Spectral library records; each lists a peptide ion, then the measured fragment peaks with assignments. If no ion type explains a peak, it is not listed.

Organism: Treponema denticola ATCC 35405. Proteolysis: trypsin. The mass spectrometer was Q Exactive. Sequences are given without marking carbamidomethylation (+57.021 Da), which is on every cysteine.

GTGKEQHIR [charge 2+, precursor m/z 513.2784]
131.082|0.20 = a2
141.066|0.15 = b2-H2O
158.093|0.09 = y1-NH3
159.077|0.12 = b2
175.119|0.69 = y1
186.124|0.48 = internal-GK
198.087|0.10 = b3-H2O
240.135|0.06 = internal-KE-H2O
251.150|0.07 = internal-HI
258.145|0.07 = internal-KE
288.203|0.21 = y2
297.156|0.07 = internal-GKE-H2O
315.166|0.05 = internal-GKE
377.158|0.07 = internal-EQH-H2O
395.169|0.11 = internal-EQH
397.219|0.06 = y6-NH3^2
405.733|0.14 = y6^2
408.237|0.10 = y3-NH3
425.263|0.33 = y3
434.244|0.18 = y7^2
455.225|0.05 = b5-H2O
473.234|0.05 = b5
484.769|0.06 = y8^2
504.273|0.06 = p-H2O^2
504.771|0.07 = p-H2O^2 M+1
536.297|0.10 = y4-NH3
553.322|0.52 = y4
664.353|0.13 = y5-H2O
665.341|0.12 = y5-NH3
682.364|1.00 = y5
810.455|0.14 = y6
850.459|0.05 = y7-NH3
867.480|0.36 = y7
Assignment confidence: 0.99